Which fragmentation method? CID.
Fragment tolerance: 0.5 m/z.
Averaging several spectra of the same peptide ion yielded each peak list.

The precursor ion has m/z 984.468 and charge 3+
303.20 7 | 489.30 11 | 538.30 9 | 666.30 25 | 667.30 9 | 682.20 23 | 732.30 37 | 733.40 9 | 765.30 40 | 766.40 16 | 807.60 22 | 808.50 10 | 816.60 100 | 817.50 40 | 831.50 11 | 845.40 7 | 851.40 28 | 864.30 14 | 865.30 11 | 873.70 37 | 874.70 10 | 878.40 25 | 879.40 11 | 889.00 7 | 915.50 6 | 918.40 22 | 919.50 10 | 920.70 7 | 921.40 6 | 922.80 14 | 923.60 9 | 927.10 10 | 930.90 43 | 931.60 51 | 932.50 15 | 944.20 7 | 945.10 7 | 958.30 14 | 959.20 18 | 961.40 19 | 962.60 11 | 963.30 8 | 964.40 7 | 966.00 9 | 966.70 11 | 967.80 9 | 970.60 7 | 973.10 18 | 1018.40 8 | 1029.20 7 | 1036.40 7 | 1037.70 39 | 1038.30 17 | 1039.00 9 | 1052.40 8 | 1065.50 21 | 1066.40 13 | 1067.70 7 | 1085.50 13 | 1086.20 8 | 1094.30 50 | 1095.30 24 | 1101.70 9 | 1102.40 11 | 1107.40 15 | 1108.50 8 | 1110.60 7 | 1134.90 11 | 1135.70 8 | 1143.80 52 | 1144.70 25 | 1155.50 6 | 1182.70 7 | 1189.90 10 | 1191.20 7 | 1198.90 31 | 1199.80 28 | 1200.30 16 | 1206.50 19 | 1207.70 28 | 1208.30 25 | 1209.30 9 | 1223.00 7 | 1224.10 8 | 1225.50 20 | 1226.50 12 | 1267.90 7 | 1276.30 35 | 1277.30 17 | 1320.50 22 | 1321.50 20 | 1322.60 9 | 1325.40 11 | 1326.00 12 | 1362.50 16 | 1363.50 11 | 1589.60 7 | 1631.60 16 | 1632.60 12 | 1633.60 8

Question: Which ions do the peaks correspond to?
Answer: y2+ = 303.20; y4+ = 489.30; b4+ = 538.30; b5+ = 666.30; b5+ M+1 = 667.30; y7+ = 732.30; y7+ M+1 = 733.40; b6+ = 765.30; b6+ M+1 = 766.40; y15++ = 816.60; y8+ = 831.50; y16-H2O++ or b16++ = 864.30; y16++ = 873.70; b7+ = 878.40; b7+ M+1 = 879.40; y25+++ = 889.00; y9+ = 918.40; y9+ M+1 = 919.50; y17++ = 922.80; b17++ = 944.20; y18++ = 958.30; b8-H2O+ = 961.40; b8-H2O+ M+1 = 962.60; b9-H2O+ = 1018.40; b9+ = 1036.40; y20++ = 1037.70; y10+ = 1065.50; y10+ M+1 = 1066.40; y21++ = 1094.30; b20-H2O++ = 1101.70; b10+ = 1107.40; b10+ M+1 = 1108.50; b20++ = 1110.60; y22++ = 1143.80; b22++ = 1182.70; b11+ = 1206.50; y23++ = 1207.70; b23-H2O++ = 1223.00; y11+ = 1225.50; y11+ M+1 = 1226.50; y24++ = 1276.30; b12+ = 1320.50; b12+ M+1 = 1321.50; b25++ = 1325.40; y12+ = 1362.50; y12+ M+1 = 1363.50; b15+ = 1589.60; y15+ = 1631.60; y15+ M+1 = 1632.60

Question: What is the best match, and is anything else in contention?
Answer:
1) [+42.0106]-MNLHQVLTGAVNPGDHC[+57.0215]FSVGSVGEQR (confidence 99%)

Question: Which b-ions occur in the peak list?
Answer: b4, b5, b6, b7, b9, b10, b11, b12, b15, b17, b20, b22 and b25.